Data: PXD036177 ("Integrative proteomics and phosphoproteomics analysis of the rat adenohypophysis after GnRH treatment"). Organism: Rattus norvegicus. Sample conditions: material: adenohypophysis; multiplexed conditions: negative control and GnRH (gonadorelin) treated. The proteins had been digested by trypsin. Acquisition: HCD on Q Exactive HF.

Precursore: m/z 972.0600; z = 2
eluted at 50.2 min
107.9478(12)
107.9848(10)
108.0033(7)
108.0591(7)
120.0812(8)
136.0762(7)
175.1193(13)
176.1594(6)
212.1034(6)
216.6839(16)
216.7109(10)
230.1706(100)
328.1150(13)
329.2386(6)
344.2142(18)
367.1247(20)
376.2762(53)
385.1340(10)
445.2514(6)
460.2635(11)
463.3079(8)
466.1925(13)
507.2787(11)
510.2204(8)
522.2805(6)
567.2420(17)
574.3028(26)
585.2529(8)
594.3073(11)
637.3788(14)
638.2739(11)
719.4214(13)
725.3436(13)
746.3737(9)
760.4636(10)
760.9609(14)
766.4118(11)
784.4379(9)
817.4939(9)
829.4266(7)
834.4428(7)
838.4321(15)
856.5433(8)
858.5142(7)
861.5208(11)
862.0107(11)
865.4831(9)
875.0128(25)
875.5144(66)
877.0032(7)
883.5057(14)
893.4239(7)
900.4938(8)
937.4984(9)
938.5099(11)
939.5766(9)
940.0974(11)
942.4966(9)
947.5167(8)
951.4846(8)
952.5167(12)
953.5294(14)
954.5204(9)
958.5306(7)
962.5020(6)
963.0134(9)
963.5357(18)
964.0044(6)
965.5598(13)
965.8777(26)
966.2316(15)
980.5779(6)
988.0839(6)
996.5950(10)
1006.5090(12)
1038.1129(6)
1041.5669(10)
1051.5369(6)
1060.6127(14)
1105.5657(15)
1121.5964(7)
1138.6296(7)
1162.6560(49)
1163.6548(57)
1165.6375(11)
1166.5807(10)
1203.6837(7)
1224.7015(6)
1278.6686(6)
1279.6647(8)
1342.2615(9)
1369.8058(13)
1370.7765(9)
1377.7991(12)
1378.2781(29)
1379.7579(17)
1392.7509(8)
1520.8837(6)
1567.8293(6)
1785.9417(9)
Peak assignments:
  376.2762 y1+ +K[TMT6plex]
  719.4214 y4+ +EVD
  834.4428 y5+ +D
  947.5167 y6+ +I
  1060.6127 y7+ +L
  1369.8058 y10+ +PLV
  460.2635 b2+ +[TMT6plex]-TE
  574.3028 b3+ +N
  784.4379 b5+ +PL
  883.5057 b6+ +V
  996.5950 b7+ +L
  1224.7015 b9+ +ID
  1567.8293 b12+ +EVD
  865.4831 b6-H2O+
  963.5357 precursor-NH3++
  230.1706 intact tag
Candidates, best first:
* [TMT6plex]-TENPLVLIDEVDK[TMT6plex], probability 99%
Modified residues: a TMT 6/10/11-plex tag on the N-terminus and a TMT 6/10/11-plex tag on K13; Cleavages seen: 8 of 12; Protein match: Lon protease homolog, mitochondrial (Lonp1, Q924S5); Protein positions: 572-584; Organism: Rattus norvegicus; Precursor neutral mass: 1942.105 Da; Residues whose order the peaks leave open: T1-E2, P4-L5, E10-D12
Probably co-isolated: [TMT6plex]-NYSMIVNNLLK[TMT6plex]PISVESSSK[TMT6plex] (3+, m/z 970.89): y2+ 463.3079, b2+ 507.2787, b3+ 594.3073, b4+ 725.3436, y5+ 766.4118, b5+ 838.4321, b6+ 937.4984, y7+ 952.5167, b7+ 1051.5369, y9+ 1162.6560, b9+ 1278.6686